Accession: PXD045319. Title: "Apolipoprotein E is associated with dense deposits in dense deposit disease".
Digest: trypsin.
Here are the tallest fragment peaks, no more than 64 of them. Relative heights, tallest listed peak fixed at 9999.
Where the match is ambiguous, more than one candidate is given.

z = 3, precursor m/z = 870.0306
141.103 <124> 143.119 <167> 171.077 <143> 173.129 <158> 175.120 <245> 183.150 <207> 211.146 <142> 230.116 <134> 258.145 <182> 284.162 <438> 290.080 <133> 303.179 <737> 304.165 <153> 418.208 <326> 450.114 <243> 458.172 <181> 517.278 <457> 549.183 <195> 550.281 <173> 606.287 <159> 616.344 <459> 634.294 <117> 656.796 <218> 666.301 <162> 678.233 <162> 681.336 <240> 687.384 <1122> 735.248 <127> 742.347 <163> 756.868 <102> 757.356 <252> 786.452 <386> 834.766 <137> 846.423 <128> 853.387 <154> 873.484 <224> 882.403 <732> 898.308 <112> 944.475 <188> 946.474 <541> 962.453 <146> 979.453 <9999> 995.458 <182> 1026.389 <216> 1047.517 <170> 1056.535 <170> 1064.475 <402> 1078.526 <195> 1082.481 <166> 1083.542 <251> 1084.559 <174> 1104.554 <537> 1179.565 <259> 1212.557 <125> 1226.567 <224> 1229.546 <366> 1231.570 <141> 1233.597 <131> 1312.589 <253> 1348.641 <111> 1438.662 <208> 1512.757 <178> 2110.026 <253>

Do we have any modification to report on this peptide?
Yes. Mods: carbamidomethylation on C1, carbamidomethylation on C3 and carbamidomethylation on C15.

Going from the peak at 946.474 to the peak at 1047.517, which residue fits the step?
Difference 101.043, in line with threonine (T) (residue mass 101.048).

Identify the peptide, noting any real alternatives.
C[Carbamidomethyl]EC[Carbamidomethyl]VEGYQFSDEGTC[Carbamidomethyl]VAVVDQR
Conf.: 99%

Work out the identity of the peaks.
175.120 = y1, 290.080 = b2, 303.179 = y2, 418.208 = y3, 450.114 = b3, 517.278 = y4, 549.183 = b4, 616.344 = y5, 666.301 = y12-NH3++, 678.233 = b5, 687.384 = y6, 735.248 = b6, 786.452 = y7, 898.308 = b7, 946.474 = y8, 1047.517 = y9, 1104.554 = y10, 1233.597 = y11, 1348.641 = y12